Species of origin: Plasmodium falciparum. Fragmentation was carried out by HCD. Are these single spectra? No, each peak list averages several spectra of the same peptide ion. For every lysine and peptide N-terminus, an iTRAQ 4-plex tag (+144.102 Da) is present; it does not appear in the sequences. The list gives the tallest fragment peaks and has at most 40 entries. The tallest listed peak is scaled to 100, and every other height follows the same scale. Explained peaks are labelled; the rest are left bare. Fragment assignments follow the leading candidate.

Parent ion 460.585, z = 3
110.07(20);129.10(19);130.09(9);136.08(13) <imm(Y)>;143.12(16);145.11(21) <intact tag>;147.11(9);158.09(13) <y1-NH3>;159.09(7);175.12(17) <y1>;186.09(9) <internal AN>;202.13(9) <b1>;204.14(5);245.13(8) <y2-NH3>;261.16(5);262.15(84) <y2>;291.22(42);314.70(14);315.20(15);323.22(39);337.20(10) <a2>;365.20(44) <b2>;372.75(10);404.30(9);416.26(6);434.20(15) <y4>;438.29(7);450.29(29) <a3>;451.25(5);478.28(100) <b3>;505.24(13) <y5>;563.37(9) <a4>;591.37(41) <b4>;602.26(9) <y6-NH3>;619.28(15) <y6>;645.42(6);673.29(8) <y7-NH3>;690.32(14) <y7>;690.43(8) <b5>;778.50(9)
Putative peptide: GYLIVANAGDSR - 0.99
Elemental formula: C57[13C]3H98N17[15N]O19
Bonds covered: 10 of 11
Order not fixed by the main ion series: G9-D10